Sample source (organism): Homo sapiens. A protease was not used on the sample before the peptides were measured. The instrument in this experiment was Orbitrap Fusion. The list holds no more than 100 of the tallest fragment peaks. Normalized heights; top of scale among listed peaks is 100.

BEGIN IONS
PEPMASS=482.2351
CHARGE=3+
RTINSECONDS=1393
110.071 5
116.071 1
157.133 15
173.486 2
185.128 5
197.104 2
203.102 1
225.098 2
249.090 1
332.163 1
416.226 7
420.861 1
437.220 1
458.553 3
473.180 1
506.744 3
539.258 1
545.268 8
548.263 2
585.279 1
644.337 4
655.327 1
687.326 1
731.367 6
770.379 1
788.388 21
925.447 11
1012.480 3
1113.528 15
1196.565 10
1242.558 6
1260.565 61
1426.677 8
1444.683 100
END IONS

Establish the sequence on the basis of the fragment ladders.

The precursor m/z of 482.2351 at charge 3+ translates to a neutral mass of 1443.683 Da.

Stepping through the y ions from the C-terminus, beginning from water plus a proton (19.018):
y1 116.071: +97.053 = P
y2 203.102: +87.031 = S
y4 416.226: +213.124 = a gap that could be G + R, or N + V
y5 545.268: +129.042 = E
y6 644.337: +99.069 = V
y7 731.367: +87.030 = S
y8 788.388: +57.021 = G
y9 925.447: +137.059 = H
y10 1012.480: +87.033 = S
y11 1113.528: +101.048 = T
y12 1260.565: +147.037 = M(+15.99)
From the last y ion up to MH+: 184.13 = a gap that could be A + L/I

b ions, from the N-terminus, starting at a proton (1.007):
b2 185.128: +184.121 = a gap that could be A + L/I
b3 332.163: +147.035 = M(+15.99)

These singly charged ions give only part of the sequence: {184.121}M(ox)TSHGSVE{213.124}SP.

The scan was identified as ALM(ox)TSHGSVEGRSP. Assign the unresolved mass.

184.121 Da is AL, whose residues add up to 184.121.
213.124 Da is GR, whose residues add up to 213.123.
Peptide mass: 1443.678 Da (calculated).

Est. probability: 0.99
Marked peaks: imm(H) at 110.071; y1 at 116.071; a2 at 157.133; b2 at 185.128; internal SH-28 at 197.104; y2 at 203.102; internal SH at 225.098; internal M(ox)T at 249.090; b3 at 332.163; y4 at 416.226; y12^3 at 420.861; y13^3 at 458.553; internal M(ox)TSH at 473.180; y10^2 at 506.744; y5 at 545.268; y11-18^2 at 548.263; y6 at 644.337; y13-64^2 at 655.327; y13^2 at 687.326; y7 at 731.367; y8-18 at 770.379; y8 at 788.388; y9 at 925.447; y10 at 1012.480; y11 at 1113.528; y12-64 at 1196.565; y12-18 at 1242.558; y12 at 1260.565; p at 1444.683